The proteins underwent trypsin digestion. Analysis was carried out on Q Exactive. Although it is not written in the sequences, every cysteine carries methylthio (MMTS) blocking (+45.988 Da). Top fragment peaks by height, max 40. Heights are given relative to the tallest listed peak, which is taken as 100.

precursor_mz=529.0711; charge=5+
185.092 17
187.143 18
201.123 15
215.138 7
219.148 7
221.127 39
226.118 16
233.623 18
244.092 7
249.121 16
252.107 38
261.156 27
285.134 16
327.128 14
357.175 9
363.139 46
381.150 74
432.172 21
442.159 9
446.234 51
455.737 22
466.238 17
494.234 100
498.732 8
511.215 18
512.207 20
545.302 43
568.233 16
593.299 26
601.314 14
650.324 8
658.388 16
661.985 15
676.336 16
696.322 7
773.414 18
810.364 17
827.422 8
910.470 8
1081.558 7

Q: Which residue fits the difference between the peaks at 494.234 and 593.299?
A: The separation is 99.065, consistent with valine (V) at residue mass 99.068.

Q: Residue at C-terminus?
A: K, that is, lysine.

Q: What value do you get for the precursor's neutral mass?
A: Result 2640.319 Da; calc: (m/z − 1.00728) × 5.

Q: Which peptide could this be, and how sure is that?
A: HNEIVTFFHELGHGIHDLVGQNK
Est. probability: 0.99

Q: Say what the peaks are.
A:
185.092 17 n/a
187.143 18 n/a
201.123 15 internal VT
215.138 7 n/a
219.148 7 n/a
221.127 39 internal TF-CO
226.118 16 n/a
233.623 18 n/a
244.092 7 internal NE
249.121 16 internal TF
252.107 38 b_2
261.156 27 y_2
285.134 16 internal FH
327.128 14 n/a
357.175 9 internal NEI
363.139 46 b_3-H2O
381.150 74 b_3
432.172 21 n/a
442.159 9 n/a
446.234 51 y_4
455.737 22 y_8++
466.238 17 a_4
494.234 100 b_4
498.732 8 n/a
511.215 18 n/a
512.207 20 n/a
545.302 43 y_5
568.233 16 n/a
593.299 26 b_5
601.314 14 n/a
650.324 8 n/a
658.388 16 y_6
661.985 15 b_17+++
676.336 16 b_6-H2O
696.322 7 n/a
773.414 18 y_7
810.364 17 n/a
827.422 8 y_15++
910.470 8 y_8
1081.558 7 n/a

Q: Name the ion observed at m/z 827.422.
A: The peak at m/z 827.422 comes from y_15++, that is, the last 15 residues (HELGHGIHDLVGQNK), charge 2+.